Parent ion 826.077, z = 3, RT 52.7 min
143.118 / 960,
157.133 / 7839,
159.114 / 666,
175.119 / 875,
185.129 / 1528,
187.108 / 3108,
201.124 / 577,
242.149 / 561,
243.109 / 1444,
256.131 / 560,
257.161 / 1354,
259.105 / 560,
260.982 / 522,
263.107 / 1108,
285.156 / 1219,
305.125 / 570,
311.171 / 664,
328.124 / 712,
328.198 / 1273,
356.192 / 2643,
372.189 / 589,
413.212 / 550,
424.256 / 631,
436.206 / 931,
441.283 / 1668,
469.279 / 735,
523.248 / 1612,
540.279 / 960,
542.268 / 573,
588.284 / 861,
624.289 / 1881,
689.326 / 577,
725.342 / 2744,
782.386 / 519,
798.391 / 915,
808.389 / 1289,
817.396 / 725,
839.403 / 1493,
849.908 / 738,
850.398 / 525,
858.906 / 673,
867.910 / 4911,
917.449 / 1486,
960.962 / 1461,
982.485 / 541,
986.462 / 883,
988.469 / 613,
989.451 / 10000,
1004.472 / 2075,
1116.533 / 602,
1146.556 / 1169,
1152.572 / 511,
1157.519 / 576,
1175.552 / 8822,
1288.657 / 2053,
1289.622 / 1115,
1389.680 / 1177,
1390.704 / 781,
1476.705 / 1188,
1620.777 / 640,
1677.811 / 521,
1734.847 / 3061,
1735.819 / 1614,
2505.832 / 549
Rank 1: AIGGGLSSVGGGSSTIK[Carboxymethyl]YTTTSSSSR (confidence 75%)
Marked peaks: 175.119 y1+, 523.248 y5+, 624.289 y6+, 725.342 y7+, 989.451 y9+, 1175.552 y10+, 588.284 y10++, 1288.657 y11+, 1389.680 y12+, 1476.705 y13+, 782.386 y14++, 1620.777 y15+, 1677.811 y16+, 839.403 y16++, 1734.847 y17+, 867.910 y17++, 917.449 y18++, 960.962 y19++, 1004.472 y20++, 1146.556 y24++, 185.129 b2+, 242.149 b3+, 356.192 b5+, 469.279 b6+, 808.389 y8-H2O+, 858.906 y17-H2O++, 982.485 b13-H2O+, 817.396 b18-NH3++, 157.133 a2+, 328.198 a5+, 441.283 a6+, 159.114 int. SV-CO, 187.108 int. SV, 201.124 int. LS, 259.105 int. GGGS, 285.156 int. IGGG

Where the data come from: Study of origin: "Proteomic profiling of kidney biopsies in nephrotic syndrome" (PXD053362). The sample comes from Homo sapiens. Protease for the digest: trypsin. Acquisition details: instrument Orbitrap Exploris 480, fragmentation HCD.